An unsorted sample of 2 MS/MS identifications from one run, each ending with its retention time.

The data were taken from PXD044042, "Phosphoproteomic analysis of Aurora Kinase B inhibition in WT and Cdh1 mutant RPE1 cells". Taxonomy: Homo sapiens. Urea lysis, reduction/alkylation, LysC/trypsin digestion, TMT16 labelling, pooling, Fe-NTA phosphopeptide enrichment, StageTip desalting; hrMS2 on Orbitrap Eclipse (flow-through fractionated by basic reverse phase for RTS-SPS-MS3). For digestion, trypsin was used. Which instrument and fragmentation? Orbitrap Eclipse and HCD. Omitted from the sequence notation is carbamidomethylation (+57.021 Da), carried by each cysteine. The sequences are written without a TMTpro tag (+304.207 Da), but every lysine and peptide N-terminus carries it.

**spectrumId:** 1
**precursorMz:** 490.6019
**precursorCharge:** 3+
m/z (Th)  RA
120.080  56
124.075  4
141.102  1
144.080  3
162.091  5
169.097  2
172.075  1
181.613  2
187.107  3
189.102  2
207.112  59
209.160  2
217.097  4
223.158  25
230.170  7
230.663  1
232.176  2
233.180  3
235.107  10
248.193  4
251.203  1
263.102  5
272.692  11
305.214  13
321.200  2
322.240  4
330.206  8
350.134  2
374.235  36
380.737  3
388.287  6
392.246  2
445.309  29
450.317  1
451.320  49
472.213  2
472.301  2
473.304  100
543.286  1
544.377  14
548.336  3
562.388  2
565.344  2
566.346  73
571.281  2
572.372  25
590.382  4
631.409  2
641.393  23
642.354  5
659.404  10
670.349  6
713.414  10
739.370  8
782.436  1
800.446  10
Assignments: 120.080 F immonium, 169.097 internal-VS-H2O, 187.107 internal-VS, 207.112 internal-SF-CO, 217.097 internal-SF-H2O, 235.107 internal-SF, 263.102 internal-FD, 305.214 tag ion, 350.134 internal-SFD, 451.320 y1, 472.213 b1, 473.304 b2-H3PO4, 543.286 a2, 548.336 y2-H2O, 566.346 y2, 571.281 b2, 572.372 b3-H3PO4, 642.354 a3, 659.404 b4-H3PO4, 670.349 b3, 713.414 y3, 739.370 b4-H2O, 782.436 y4-H2O, 800.446 y4
Leading candidate: S[Phospho]VVSFDK (high)
RT: 48.3 min

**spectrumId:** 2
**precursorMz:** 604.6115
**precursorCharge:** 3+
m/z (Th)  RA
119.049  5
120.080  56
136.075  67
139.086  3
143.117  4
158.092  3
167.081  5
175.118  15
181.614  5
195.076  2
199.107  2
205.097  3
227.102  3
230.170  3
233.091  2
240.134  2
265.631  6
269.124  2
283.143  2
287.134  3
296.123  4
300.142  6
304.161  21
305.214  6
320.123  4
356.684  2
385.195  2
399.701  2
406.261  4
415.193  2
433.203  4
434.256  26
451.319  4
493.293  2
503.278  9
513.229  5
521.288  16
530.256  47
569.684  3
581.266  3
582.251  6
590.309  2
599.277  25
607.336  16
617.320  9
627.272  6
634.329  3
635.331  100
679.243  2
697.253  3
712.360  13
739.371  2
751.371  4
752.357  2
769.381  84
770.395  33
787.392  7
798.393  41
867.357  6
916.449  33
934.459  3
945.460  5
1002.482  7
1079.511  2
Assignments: 120.080 F immonium, 136.075 Y immonium, 158.092 y1-NH3, 175.118 y1, 199.107 internal-PE-CO, 205.097 internal-FG, 227.102 internal-PE, 265.631 y4++, 287.134 y2-NH3, 300.142 y5-H3PO4++, 304.161 y2, 305.214 tag ion, 356.684 y6-H3PO4++, 385.195 y7-H3PO4++, 406.261 a1, 415.193 y3-H2O, 433.203 y3, 434.256 b1, 493.293 a2, 503.278 b2-H2O, 513.229 y4-NH3, 521.288 b2, 530.256 y4, 599.277 y5-H3PO4, 607.336 a3, 617.320 b3-H2O, 635.331 b3, 679.243 y5-H2O, 697.253 y5, 712.360 y6-H3PO4, 769.381 y7-H3PO4, 770.395 a4, 798.393 b4, 867.357 y7, 916.449 y8-H3PO4, 945.460 b5, 1002.482 b6, 1079.511 y9-H3PO4
Leading candidate: ESNYFGLS[Phospho]PEER (high)
RT: 48.0 min